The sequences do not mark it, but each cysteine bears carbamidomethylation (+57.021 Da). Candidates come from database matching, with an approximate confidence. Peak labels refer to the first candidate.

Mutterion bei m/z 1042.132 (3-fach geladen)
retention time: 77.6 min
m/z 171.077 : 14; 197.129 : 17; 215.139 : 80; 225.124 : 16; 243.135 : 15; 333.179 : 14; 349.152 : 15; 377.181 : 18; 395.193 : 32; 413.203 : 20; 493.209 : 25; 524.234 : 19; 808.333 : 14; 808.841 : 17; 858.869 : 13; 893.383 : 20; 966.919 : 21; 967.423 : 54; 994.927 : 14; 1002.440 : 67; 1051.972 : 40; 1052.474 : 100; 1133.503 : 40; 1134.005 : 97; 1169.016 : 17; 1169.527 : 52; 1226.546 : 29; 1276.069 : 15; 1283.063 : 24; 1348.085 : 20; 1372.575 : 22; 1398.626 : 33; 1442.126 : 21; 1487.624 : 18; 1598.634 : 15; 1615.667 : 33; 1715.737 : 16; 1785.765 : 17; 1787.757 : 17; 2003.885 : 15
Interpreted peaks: 215.139 a2; 225.124 b2-H2O; 243.135 b2; 333.179 y3; 349.152 internal-NAY; 413.203 b4-H2O; 493.209 y4; 808.333 y13²⁺; 808.841 y13²⁺ M+1; 893.383 y15²⁺; 966.919 y16²⁺; 1002.440 y17²⁺; 1051.972 y18²⁺; 1133.503 y19²⁺; 1134.005 y19²⁺ M+1; 1169.016 y20²⁺; 1283.063 y22²⁺; 1372.575 y11; 1598.634 y13-NH3; 1615.667 y13; 1785.765 y15; 2003.885 y17
Top hit: ELSTENNAYVAFAVENSNCARYQCADK, probable
Molecular formula: C130H198N38O48S2
Stretches of unproven order: E1-L2, S3-E5, A13-V14, E15-N16, S17-Q23, A25-K27

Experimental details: For digestion, trypsin was used. Setup: Orbitrap Exploris 480, HCD.